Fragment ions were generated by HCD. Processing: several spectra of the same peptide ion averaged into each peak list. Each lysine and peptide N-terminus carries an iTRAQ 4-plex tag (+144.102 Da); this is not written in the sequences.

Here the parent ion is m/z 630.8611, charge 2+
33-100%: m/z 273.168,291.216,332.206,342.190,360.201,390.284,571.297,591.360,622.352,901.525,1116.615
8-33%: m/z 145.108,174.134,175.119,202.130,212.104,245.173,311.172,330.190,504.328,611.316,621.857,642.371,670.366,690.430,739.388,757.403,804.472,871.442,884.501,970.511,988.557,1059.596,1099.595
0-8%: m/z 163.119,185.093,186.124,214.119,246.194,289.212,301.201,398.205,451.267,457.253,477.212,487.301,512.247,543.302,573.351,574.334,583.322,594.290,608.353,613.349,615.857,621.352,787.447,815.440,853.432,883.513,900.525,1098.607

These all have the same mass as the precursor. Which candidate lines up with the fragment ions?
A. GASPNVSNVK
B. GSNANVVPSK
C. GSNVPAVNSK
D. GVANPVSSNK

Answer: A (GASPNVSNVK). Matched b and y ions per candidate: 19 for A, 4 for B, 6 for C and 6 for D.

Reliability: 99%
Assignments: {"whole tag": 145.108, "a1": 174.134, "internal SP": 185.093, "internal NV-CO": 186.124, "b1": 202.130, "internal PN": 212.104, "internal NV": 214.119, "a2": 245.173, "b2": 273.168, "y1": 291.216, "internal PNV": 311.172, "a3": 332.206, "b3-H2O": 342.190, "b3": 360.201, "y2": 390.284, "internal SPNV": 398.205, "y7^2+": 451.267, "b4": 457.253, "y3-NH3": 487.301, "y3": 504.328, "internal PNVSN": 512.247, "a5": 543.302, "b5": 571.297, "y4-H2O": 573.351, "y4-NH3": 574.334, "y4": 591.360, "internal PNVSNV": 611.316, "prec-H2O^2+": 621.857, "prec-NH3^2+": 622.352, "a6": 642.371, "b6": 670.366, "y5": 690.430, "b7-H2O": 739.388, "b7": 757.403, "y6-NH3": 787.447, "y6": 804.472, "b8-H2O": 853.432, "b8": 871.442, "y7-H2O": 883.513, "y7-NH3": 884.501, "y7": 901.525, "b9": 970.511, "y8": 988.557, "y9": 1059.596}